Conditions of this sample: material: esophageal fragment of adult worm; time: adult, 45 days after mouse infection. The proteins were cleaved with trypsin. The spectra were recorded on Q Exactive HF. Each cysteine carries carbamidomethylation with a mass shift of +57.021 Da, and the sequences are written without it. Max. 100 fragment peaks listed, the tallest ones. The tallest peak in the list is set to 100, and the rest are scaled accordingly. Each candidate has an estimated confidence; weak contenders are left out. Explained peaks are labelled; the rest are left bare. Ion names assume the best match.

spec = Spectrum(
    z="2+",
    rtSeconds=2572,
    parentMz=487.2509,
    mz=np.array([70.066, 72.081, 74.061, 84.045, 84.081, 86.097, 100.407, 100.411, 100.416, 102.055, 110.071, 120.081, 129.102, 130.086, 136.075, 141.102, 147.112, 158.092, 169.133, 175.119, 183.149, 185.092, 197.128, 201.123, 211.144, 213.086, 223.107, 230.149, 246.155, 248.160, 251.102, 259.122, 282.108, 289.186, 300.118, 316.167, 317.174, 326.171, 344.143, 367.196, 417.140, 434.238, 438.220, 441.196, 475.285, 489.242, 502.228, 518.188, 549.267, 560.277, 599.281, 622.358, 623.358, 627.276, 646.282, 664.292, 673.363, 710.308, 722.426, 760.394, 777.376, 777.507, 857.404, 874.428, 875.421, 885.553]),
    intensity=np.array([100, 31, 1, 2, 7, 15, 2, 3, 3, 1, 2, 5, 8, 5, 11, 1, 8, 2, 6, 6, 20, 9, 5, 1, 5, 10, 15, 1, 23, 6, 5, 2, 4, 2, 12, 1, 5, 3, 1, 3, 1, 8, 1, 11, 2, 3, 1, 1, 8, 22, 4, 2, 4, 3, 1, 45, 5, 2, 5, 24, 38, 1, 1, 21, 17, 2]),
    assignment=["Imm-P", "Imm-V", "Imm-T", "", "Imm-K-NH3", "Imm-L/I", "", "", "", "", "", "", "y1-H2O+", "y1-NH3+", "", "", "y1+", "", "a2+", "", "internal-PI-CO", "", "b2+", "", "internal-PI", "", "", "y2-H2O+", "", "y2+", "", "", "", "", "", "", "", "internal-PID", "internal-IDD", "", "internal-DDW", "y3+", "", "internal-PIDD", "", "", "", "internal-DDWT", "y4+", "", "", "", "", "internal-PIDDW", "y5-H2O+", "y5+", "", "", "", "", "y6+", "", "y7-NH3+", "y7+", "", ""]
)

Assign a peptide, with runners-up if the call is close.
VPIDDWTK, 0.99

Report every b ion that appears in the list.
b2.

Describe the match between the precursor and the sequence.
The m/z should be 487.2531 in theory, so the error is -4.5 ppm.

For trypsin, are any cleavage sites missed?
Zero missed sites.